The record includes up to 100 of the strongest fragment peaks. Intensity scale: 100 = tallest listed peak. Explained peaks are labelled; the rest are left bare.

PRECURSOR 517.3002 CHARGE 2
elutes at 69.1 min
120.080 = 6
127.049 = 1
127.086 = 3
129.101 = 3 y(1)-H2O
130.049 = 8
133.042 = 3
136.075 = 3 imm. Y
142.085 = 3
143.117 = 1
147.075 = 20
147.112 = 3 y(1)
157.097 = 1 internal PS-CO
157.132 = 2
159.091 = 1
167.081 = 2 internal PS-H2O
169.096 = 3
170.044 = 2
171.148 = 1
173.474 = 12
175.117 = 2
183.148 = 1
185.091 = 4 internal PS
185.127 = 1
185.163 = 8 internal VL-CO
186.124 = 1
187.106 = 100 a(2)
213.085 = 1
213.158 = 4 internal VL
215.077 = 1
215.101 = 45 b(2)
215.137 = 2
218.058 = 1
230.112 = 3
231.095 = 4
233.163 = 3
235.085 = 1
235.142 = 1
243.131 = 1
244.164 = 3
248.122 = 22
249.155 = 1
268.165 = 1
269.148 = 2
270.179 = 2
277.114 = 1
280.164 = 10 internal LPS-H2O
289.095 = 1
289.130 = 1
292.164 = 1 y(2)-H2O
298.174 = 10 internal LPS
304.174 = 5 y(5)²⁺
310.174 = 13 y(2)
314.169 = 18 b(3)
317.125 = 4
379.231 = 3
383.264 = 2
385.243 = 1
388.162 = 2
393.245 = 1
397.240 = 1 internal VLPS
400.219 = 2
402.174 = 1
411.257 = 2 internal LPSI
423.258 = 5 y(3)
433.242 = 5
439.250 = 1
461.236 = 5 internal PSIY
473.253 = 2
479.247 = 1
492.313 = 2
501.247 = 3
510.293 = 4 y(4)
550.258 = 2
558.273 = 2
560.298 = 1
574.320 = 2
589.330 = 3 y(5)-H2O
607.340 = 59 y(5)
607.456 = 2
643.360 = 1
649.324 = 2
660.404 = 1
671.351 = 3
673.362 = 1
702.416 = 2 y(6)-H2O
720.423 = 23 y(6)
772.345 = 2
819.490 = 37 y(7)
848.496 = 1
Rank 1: DVVLPSIYK [high]
PTMs: none
Chemical formula: C49H80N10O14
Monoisotopic mass: 1032.5855 Da
Cleavages seen: 7 of 8
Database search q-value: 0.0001
Species: Labeo rohita
Residues the ladder does not order: D1-V2

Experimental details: The biological source of the sample is Labeo rohita. Recorded for this sample: material: intestine tissue; treatment: vehicle (PBS injection); time: 48 hours post infection. The protease here was trypsin. Instrument: Orbitrap Fusion, HCD.